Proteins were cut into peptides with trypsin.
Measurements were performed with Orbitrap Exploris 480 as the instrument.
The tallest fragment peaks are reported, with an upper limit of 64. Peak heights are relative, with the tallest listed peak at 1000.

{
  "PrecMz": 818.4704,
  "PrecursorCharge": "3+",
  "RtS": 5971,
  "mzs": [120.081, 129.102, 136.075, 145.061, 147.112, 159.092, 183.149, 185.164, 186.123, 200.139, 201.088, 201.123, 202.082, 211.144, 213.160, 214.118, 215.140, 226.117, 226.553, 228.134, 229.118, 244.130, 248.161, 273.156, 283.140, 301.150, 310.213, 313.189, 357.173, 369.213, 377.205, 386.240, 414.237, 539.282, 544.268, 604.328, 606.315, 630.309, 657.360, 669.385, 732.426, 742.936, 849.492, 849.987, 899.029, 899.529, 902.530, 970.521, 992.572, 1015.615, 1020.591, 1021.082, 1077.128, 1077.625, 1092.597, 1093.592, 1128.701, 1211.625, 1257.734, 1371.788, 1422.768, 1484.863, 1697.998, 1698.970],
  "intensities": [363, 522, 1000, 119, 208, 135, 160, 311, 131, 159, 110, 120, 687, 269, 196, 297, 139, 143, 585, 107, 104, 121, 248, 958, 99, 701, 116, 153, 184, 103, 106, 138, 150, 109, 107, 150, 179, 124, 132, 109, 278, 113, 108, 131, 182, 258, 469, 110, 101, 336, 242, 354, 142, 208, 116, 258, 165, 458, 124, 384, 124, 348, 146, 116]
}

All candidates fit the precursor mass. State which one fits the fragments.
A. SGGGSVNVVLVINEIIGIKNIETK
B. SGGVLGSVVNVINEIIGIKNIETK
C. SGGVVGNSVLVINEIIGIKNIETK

Answer: B, SGGVLGSVVNVINEIIGIKNIETK. How many b and y ions match? 14 for A, 22 for B and 16 for C.

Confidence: 0.99
Fragment annotation: a4 (273.16), b4 (301.15), b3 (202.08), y1-H2O (129.10), y8 (902.53), y12 (1371.79), y13 (1484.86), y9 (1015.62), int(GGV) (214.12), y6 (732.43), y16^2 iso1 (899.53), y2 (248.16), y19^2 (1020.59), y20^2 iso1 (1077.63), y1 (147.11), y16^2 (899.03), y10 (1128.70), int(VVN) (313.19), b5 (414.24), y5 (604.33), y15 (1698.00), int(GSV-H2O) (226.12), y20^2 (1077.13), a5 (386.24), b8 (657.36), y15^2 iso1 (849.99), y11 (1257.73), int(GSV) (244.13), b2 (145.06), y13^2 (742.94), y15^2 (849.49), y3 (377.21), b4-H2O (283.14)